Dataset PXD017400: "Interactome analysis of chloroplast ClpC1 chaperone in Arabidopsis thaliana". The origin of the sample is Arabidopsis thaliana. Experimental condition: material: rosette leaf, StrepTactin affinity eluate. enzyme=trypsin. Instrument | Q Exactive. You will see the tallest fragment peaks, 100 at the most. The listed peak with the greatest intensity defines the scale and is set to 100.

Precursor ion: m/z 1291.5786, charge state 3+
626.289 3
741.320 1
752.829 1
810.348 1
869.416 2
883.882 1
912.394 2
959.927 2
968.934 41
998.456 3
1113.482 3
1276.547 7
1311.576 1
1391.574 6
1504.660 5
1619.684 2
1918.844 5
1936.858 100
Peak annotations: 1936.858: b(16); 968.934: b(16)^2+; 998.456: y(8)-H2O; 1918.844: b(16)-H2O; 959.927: b(16)-H2O^2+
Plausible peptides: {"EAMELFC[Carbamidomethyl]LQVFGNHYPTEEFVDLSNDFVC[Carbamidomethyl]YAK": "low"}
Neutral mass: 3871.714 Da